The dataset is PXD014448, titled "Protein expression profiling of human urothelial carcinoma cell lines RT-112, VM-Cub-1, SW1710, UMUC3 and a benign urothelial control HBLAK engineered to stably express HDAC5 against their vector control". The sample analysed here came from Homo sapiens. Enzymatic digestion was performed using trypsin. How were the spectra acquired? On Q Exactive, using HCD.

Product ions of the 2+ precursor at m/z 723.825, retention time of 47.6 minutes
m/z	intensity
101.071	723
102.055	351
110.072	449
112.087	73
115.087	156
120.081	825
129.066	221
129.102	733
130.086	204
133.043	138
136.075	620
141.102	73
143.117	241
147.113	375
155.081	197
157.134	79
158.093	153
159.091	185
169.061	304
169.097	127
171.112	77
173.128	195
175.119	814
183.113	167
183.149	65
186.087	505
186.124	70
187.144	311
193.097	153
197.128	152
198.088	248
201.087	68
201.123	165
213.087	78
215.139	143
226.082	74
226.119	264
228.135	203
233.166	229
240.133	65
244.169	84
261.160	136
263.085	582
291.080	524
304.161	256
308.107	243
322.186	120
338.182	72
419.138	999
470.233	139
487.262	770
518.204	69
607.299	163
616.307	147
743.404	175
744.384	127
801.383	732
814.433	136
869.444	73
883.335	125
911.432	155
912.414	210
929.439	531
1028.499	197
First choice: C(pyrocam)FQVQGQEPQSR
Conf.: 75%
Neutral mass: 1445.635 Da
Identified fragments: {"101.071": "immonium Q", "102.055": "immonium E", "112.087": "immonium R-NH3", "120.081": "immonium F", "158.093": "y_1-NH3", "175.119": "y_1", "186.087": "internal QG", "226.119": "internal PQ", "228.135": "internal QV", "263.085": "a_2", "291.080": "b_2", "419.138": "b_3", "470.233": "y_4-NH3", "487.262": "y_4", "518.204": "b_4", "616.307": "y_5", "801.383": "y_7", "911.432": "y_8-H2O", "912.414": "y_8-NH3", "929.439": "y_8"}